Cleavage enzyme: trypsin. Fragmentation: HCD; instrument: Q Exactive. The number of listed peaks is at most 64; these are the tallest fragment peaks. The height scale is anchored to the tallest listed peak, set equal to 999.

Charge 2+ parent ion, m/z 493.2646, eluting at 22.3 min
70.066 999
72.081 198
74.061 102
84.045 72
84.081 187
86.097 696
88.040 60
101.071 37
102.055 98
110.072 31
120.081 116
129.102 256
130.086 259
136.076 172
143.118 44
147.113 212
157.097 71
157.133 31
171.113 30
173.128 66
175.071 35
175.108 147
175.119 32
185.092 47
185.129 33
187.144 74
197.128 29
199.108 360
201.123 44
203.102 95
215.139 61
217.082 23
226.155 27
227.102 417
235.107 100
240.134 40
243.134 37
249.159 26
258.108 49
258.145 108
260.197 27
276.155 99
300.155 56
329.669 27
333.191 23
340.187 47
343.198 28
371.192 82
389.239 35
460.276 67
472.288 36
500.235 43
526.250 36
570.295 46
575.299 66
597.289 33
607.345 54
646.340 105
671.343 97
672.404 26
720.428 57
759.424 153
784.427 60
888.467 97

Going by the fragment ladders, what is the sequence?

With m/z 493.2646 and charge 2+, the precursor has a neutral mass of 984.515 Da.

y fragments, read from the C-terminus, starting with one water and one proton (19.018):
y1 147.113: +128.095 = K
y2 276.155: +129.042 = E
y3 389.239: +113.084 = L/I
y4 460.276: +71.037 = A
y5 575.299: +115.023 = D
y6 646.340: +71.041 = A
y7 759.424: +113.084 = L/I
y8 888.467: +129.043 = E
Step from the last y ion to MH+: 97.05 = P

Series: b; read from: N-terminus; start: a proton (1.007):
b2 227.102: +226.095 = a gap that may be E + P (this step gives no order)
b3 340.187: +113.085 = L/I
b(n) 526.250: +186.063 = a gap that may be W, or A + D, or E + G (this step gives no order)
b(n) 597.289: +71.039 = A
From the final b ion to the full peptide (MH+, water subtracted): 370.22 = an unresolved gap

For the matched peptide, PEIADAIEK, the calculated mass is 984.513 Da. Note that the steps do not separate L from I.

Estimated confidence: very strong, 99%
Peaks accounted for: [(70.07, "imm(P)"), (84.05, "imm(E-H2O)"), (84.08, "imm(K-NH3)"), (86.10, "imm(L/I)"), (88.04, "imm(D)"), (102.06, "imm(E)"), (129.10, "y1-H2O"), (130.09, "y1-NH3"), (147.11, "y1"), (157.13, "int. IA-CO"), (185.13, "int. IA"), (199.11, "a2"), (215.14, "int. EI-CO"), (227.10, "b2"), (243.13, "int. EI"), (258.11, "int. ADA"), (258.15, "y2-H2O"), (276.16, "y2"), (300.16, "int. IAD"), (340.19, "b3"), (371.19, "int. IADA"), (389.24, "y3"), (460.28, "y4"), (526.25, "b5"), (575.30, "y5"), (597.29, "b6"), (646.34, "y6"), (759.42, "y7"), (888.47, "y8")]